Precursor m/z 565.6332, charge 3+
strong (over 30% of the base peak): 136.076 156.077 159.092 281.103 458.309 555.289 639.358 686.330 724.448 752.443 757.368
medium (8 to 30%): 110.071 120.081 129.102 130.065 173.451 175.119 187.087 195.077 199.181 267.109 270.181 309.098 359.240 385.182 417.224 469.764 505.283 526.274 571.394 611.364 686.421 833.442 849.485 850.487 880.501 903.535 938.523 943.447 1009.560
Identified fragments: imm H (110.07), y1 (156.08), imm W (159.09), y2-NH3 (267.11), y3 (385.18), b8^2 (469.76), b9^2 (505.28), b5 (526.27), y5 (555.29), a6 (611.36), b6 (639.36), y6 (686.33), a7 (724.45), b7 (752.44), y7 (757.37), b8 (938.52), y8 (943.45), b9 (1009.56)
ID: NRPGTLIWAMGLTQH - 0.99
Modified residues: none
Chemical formula: C75H119N23O20S
Mass error: +3.3 ppm
Cleavages seen: 8 of 14
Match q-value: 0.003
Neutral mass: 1693.878 Da
Peptide ends: one end was not made by the enzyme
Stretches of unproven order: N1-T5, G11-L12, T13-Q14

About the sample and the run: Species listed for the study: Sulfurospirillum multivorans and Sulfurospirillum cavolei NBRC 109482. Proteomics of Sulfurospirillum multivorans and Sulfurospirillum cavolei to study fermentative hydrogen production. Cells were grown on pyruvate alone (fermentation) or pyruvate with fumarate as electron acceptor (respiration), and their proteomes were compared to identify the hydrogenase and enzymes involved in fermentation. Sample details: material: cells; extract: crude extract, short SDS gel cleanup. The digest was prepared with trypsin. The measurements used Orbitrap Fusion as the mass spectrometer and HCD for fragmentation.